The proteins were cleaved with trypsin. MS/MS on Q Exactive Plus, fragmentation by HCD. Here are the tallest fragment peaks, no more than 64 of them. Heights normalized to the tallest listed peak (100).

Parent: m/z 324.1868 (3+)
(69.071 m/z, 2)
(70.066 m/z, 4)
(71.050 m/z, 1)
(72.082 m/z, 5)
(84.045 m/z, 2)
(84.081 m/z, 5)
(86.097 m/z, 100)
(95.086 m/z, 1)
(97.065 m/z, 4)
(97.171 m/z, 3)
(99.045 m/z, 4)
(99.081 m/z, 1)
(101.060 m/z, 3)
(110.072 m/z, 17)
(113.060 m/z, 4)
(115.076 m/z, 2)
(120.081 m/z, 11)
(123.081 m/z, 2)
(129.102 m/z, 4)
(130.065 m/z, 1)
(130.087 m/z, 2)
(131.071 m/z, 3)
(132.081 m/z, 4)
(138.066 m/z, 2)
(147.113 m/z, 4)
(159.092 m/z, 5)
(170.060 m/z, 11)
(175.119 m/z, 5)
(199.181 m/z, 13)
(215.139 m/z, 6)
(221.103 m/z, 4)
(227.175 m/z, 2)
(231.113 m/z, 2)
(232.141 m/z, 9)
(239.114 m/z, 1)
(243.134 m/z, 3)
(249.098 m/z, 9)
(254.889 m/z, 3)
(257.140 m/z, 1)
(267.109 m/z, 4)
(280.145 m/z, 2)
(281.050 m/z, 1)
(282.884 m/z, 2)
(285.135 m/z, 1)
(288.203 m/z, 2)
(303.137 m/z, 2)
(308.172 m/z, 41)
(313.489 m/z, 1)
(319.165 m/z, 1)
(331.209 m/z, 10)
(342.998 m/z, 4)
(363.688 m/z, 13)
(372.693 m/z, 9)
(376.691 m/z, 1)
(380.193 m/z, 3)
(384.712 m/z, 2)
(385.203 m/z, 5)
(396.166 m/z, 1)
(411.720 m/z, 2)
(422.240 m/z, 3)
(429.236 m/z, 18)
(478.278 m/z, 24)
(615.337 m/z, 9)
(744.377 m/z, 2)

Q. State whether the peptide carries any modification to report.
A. The answer is no.

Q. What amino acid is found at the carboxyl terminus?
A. Arginine, R.

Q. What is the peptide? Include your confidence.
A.
* LLEHFVGR - 0.99

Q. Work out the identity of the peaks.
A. y1 at 175.119, y2 at 232.141, y3 at 331.209, y4 at 478.278, y5 at 615.337, y5++ at 308.172, y6 at 744.377, y6++ at 372.693, y7++ at 429.236, b2 at 227.175, y6-H2O++ at 363.688, a2 at 199.181, internal LE-CO at 215.139, internal EH-CO at 239.114, internal LE at 243.134, internal EH-H2O at 249.098, internal HF-CO at 257.140, internal EH at 267.109, internal HF at 285.135, internal LEH at 380.193, Imm-V at 72.082, Imm-E-H2O at 84.045, Imm-L/I at 86.097, Imm-H at 110.072, Imm-F at 120.081

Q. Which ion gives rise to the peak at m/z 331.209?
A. The peak at m/z 331.209 is assigned to y3, which represents the last 3 residues (VGR), charge 1+.

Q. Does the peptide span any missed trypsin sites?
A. No missed sites.